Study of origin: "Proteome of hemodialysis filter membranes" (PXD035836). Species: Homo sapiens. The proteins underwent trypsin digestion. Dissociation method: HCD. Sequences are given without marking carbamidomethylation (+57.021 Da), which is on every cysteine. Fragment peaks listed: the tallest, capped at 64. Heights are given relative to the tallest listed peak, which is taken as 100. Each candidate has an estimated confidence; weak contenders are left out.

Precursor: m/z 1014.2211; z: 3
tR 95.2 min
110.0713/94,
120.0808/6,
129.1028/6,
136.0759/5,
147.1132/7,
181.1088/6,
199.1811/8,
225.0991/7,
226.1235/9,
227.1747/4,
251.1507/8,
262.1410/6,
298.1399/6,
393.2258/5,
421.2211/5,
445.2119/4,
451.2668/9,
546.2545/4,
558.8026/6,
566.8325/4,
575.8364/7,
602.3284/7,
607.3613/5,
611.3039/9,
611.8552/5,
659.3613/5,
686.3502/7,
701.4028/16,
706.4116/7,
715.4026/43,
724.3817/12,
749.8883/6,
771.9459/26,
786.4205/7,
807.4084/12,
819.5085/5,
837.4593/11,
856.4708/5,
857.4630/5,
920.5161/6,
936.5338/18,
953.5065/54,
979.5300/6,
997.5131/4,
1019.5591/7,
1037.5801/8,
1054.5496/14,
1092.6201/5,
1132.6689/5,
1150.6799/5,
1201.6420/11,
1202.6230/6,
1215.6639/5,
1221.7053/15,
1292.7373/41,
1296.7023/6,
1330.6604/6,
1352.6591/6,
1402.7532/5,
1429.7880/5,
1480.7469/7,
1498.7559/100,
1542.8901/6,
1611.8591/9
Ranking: {"LLSHCLLVTLAAHLPAEFTPAVH[+15.9949]ASLDK": 0.65, "LLSHCLLVTLAAHLPAEFTP[+15.9949]AVHASLDK": 0.05}
Same sequence; the site is what is uncertain.
Fragment assignments, taking the likeliest candidate: 1498.7559: y14; 110.0713: imm H; 953.5065: y9; 715.4026: b13^2+; 1292.7373: b12; 771.9459: b14^2+; 936.5338: b8; 1221.7053: b11; 1054.5496: y10; 724.3817: b6; 1201.6420: y11; 837.4593: b7; 611.3039: b5; 1611.8591: y15; 451.2668: b4; 199.1811: a2; 1037.5801: b9; 251.1507: int HL; 686.3502: y6; 1019.5591: b9-18; 706.4116: b13-18^2+; 1480.7469: y14-18; 147.1132: y1; 575.8364: b10^2+; 225.0991: int SH; 1330.6604: y12; 262.1410: y2; 749.8883: y14^2+; 120.0808: imm F; 298.1399: int PAE; 129.1028: y1-18; 1542.8901: b14; 920.5161: b17^2+; 421.2211: int PAVH[+15.9949]; 1132.6689: b10-18; 393.2258: int LAAH; 1150.6799: b10; 1429.7880: b13; 1215.6639: y23^2+; 445.2119: int PAEF; 227.1747: b2; 566.8325: b10-18^2+; 546.2545: int PAEFT